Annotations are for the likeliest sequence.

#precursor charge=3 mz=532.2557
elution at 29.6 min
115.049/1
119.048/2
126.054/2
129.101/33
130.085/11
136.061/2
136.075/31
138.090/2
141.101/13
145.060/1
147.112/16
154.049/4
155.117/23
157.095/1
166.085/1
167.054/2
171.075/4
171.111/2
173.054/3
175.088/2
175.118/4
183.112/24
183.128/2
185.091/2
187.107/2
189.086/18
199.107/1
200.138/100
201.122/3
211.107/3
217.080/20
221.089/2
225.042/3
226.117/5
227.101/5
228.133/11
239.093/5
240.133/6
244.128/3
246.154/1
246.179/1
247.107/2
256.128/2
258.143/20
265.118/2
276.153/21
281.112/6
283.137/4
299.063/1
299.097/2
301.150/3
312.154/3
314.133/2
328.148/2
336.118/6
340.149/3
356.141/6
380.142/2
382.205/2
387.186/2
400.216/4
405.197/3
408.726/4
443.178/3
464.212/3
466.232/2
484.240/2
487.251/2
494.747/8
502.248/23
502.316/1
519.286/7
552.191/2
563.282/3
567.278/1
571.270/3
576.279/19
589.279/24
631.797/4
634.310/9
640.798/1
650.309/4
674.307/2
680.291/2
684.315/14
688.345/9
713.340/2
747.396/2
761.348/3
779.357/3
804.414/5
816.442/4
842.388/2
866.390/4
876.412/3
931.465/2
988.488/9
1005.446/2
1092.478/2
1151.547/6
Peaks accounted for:
| m/z | ion |
|---|---|
| 147.112 | y(1) +K |
| 276.153 | y(2) +E |
| 405.197 | y(3) +E |
| 502.248 | y(4) +P |
| 589.279 | y(5) +S |
| 688.345 | y(6) +V |
| 816.442 | y(7) +K |
| 408.726 | y(7)(2+) |
| 931.465 | y(8) +D |
| 466.232 | y(8)(2+) |
| 988.488 | y(9) +G |
| 494.747 | y(9)(2+) |
| 1151.547 | y(10) +Y |
| 576.279 | y(10)(2+) |
| 640.798 | y(11)(2+) +E |
| 684.315 | y(12)(2+) +S |
| 228.133 | b(2) +NI |
| 129.101 | y(1)-H2O |
| 130.085 | y(1)-NH3 |
| 258.143 | y(2)-H2O |
| 387.186 | y(3)-H2O |
| 484.240 | y(4)-H2O |
| 571.270 | y(5)-H2O |
| 567.278 | y(10)-H2O(2+) |
| 631.797 | y(11)-H2O(2+) |
| 211.107 | b(2)-NH3 |
| 200.138 | a(2) |
| 145.060 | internal GD-CO |
| 157.095 | internal SP-CO |
| 173.054 | internal GD |
| 183.112 | internal IS-H2O |
| 185.091 | internal SP |
| 187.107 | internal VS |
| 189.086 | internal SE-CO |
| 199.107 | internal PE-CO |
| 201.122 | internal IS |
| 217.080 | internal SE |
| 221.089 | internal YG |
| 227.101 | internal PE |
| 244.128 | internal DK |
| 301.150 | internal GDK |
| 314.133 | internal SPE |
| 336.118 | internal YGD |
| 356.141 | internal PEE |
| 380.142 | internal SEY |
| 400.216 | internal GDKV |
| 464.212 | internal YGDK |
| 136.075 | immonium Y |
Candidate: NISEYGDKVSPEEK
Conf.: 99%
PTMs: none | Calculated monoisotopic mass: 1593.7522 Da | Bonds covered: 12 of 13 | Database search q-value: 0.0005 | Taxon: Nitrospira moscoviensis | Measured neutral mass: 1593.745 Da

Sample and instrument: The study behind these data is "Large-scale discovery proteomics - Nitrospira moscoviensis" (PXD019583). Sampled organism(s): Nitrospira moscoviensis. Conditions of this sample: run type: fraction series; strain: M-1; genome: NZ_CP011801.1; material: cells; medium: NOB mineral salts medium with nitrite; setting: membrane bioreactor, steady state; extract: soluble protein fraction, high pH reversed-phase fractionated; fraction: high pH fraction 1. The digesting enzyme was trypsin. Acquisition was done on Q Exactive.